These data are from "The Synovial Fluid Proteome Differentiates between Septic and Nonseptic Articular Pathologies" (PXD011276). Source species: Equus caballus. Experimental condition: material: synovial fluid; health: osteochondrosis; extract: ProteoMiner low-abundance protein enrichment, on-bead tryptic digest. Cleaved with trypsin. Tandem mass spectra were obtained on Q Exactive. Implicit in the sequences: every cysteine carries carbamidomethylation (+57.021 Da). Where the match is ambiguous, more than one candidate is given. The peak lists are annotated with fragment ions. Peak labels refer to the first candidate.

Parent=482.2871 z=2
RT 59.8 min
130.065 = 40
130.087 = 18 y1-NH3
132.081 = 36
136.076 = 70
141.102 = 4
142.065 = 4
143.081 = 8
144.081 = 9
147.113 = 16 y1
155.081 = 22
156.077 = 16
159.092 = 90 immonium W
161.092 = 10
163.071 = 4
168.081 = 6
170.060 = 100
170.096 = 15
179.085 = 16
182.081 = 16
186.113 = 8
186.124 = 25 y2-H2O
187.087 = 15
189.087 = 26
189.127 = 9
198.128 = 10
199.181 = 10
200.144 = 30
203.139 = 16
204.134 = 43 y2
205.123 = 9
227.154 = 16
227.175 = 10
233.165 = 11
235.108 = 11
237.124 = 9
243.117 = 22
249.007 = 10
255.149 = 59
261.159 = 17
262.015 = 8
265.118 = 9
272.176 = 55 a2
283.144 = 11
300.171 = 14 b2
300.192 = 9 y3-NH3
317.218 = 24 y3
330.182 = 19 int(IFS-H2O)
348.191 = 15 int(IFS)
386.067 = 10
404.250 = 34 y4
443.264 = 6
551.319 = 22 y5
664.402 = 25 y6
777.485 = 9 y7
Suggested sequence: WLIFSLGK, confident
Chemical formula: C49H74N10O10; Calculated mass: 962.5589 Da; Explained intensity: 37%; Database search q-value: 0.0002; Order not shown by the fragments: none